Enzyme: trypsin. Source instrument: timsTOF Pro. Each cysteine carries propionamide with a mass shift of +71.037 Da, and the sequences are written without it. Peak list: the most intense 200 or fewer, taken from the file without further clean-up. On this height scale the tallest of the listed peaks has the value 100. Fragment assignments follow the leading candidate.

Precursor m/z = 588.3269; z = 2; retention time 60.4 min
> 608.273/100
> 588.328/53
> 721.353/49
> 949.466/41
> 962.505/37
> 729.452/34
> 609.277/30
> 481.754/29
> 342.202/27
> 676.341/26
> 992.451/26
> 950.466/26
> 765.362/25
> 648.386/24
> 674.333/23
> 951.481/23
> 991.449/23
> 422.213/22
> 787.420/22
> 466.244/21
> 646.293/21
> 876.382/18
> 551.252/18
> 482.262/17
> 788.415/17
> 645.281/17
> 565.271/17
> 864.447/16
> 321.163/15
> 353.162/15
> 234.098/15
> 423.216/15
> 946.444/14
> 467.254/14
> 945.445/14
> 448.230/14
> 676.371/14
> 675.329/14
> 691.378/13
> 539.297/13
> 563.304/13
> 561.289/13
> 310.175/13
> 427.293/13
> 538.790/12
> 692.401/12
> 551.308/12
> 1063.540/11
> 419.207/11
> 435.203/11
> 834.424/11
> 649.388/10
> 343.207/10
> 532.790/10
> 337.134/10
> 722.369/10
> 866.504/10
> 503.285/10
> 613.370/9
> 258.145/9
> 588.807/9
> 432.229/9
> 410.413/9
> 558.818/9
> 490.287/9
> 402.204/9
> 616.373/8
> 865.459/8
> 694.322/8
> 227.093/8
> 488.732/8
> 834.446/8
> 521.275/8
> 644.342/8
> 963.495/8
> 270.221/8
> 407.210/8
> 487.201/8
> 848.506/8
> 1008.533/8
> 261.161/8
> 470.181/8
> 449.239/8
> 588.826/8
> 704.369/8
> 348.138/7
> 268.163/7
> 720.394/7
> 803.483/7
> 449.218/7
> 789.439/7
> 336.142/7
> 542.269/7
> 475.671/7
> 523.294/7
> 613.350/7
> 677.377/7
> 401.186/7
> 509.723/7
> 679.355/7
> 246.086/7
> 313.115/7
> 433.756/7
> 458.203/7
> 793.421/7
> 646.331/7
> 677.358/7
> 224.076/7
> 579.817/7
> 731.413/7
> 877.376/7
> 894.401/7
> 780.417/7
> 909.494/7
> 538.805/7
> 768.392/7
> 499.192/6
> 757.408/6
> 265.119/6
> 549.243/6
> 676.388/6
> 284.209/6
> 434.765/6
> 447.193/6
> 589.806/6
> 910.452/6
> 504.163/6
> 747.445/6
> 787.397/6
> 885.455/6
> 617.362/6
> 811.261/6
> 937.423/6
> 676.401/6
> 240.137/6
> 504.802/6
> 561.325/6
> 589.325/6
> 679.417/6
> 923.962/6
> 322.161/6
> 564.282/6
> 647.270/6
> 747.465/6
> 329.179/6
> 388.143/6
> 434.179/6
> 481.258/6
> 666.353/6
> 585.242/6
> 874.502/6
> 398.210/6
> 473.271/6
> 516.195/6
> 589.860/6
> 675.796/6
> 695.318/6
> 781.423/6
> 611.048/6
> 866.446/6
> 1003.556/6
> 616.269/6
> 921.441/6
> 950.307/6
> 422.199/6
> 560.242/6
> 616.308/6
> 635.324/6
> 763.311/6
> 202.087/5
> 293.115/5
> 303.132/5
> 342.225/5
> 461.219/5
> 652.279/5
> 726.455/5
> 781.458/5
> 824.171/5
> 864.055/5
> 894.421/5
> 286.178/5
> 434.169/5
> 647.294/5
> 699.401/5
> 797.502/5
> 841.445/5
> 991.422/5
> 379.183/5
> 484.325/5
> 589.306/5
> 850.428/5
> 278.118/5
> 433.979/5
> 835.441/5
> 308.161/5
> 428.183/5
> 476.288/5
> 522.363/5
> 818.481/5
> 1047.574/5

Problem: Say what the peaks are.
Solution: 321.163 [y2] | 422.213 [y3] | 551.252 [y4] | 608.273 [y5] | 721.353 [y6] | 834.446 [y7] | 949.466 [y8] | 342.202 [b3] | 579.817 [p-NH3++] | 343.207 [b3 M+1] | 609.277 [y5 M+1] | 950.466 [y8 M+1]

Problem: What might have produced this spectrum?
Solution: ILDILGETCK - very high, 99%

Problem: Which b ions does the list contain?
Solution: b3.

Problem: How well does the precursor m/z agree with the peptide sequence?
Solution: The theoretical m/z is 588.3207, which gives an error of +10.6 ppm.

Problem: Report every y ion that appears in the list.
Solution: y2, y3, y4, y5, y6, y7 and y8.

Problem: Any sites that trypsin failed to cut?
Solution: There are none.